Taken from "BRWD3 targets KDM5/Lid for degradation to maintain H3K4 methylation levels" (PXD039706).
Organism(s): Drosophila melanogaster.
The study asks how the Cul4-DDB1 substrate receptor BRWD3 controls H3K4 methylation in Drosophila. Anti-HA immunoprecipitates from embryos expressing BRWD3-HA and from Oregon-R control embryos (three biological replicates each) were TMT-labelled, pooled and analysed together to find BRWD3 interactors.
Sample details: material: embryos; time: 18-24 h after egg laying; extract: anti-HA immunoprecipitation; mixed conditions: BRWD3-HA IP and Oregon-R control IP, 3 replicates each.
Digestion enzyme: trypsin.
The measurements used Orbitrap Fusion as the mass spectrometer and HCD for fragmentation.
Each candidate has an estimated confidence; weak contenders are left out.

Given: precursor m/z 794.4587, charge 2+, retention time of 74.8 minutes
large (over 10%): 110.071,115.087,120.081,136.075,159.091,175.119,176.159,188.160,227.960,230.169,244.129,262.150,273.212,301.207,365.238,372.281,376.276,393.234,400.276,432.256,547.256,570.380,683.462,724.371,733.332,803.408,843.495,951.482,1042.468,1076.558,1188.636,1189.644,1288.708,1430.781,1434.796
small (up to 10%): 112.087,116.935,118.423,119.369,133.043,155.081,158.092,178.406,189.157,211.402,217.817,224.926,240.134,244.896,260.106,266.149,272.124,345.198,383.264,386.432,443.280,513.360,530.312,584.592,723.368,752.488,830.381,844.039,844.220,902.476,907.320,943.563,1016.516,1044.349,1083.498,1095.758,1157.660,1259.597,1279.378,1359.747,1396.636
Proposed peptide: [TMT6plex]-AVIGLC[Carbamidomethyl]VVDASVR
Conf.: 99%
Other contenders: -
Formula: C66[13C]4H123N18[15N]O20S; Intensity explained: 39%; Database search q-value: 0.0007; Measured neutral mass: 1586.903 Da; Order not fixed by the main ion series: V7-D9, A10-V12
Peak assignments:
y1 175.119
y4 432.256
y11 1188.636
b1 301.207
b2 400.276
b3 513.360
b4 570.380
b5 683.462
b6 843.495
y1-NH3 158.092
a1 273.212
a2 372.281
int VIGL 383.264
imm R-NH3 112.087
imm C(cam) 133.043
intact tag 230.169
y11 isotope 1189.644